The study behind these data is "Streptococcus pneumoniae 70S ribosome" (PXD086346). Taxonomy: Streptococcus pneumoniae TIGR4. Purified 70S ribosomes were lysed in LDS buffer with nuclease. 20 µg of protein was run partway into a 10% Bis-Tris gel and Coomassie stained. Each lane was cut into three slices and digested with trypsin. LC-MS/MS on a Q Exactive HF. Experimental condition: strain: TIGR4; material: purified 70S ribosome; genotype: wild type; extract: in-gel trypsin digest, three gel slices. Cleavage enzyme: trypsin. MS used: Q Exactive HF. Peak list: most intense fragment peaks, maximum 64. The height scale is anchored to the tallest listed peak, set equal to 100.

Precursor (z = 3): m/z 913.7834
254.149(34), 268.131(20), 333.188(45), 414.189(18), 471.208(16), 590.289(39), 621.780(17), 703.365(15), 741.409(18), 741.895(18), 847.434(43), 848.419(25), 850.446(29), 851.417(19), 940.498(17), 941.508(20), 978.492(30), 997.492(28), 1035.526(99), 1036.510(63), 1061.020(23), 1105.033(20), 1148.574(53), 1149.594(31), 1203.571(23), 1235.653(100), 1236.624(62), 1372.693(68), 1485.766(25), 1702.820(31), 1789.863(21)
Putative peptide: GIYPTSANFSTDLHSLGQFIQEGTR
Certainty: very high
Lower-ranked matches: -
PTMs: none; Molecular formula: C121H183N33O40; Share of listed intensity explained: 48%; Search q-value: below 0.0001; Protein: Glucose-6-phosphate isomerase (pgi, Q97NG0); Organism: Streptococcus pneumoniae; Neutral mass: 2738.328 Da
Peaks accounted for: {"1235.65": "y11", "1035.53": "y9", "1372.69": "y12", "333.19": "y3", "590.29": "y5", "978.49": "y8", "850.45": "y7", "1485.77": "y13", "1203.57": "y22^2", "1061.02": "y19^2", "851.42": "y15^2", "703.37": "y6"}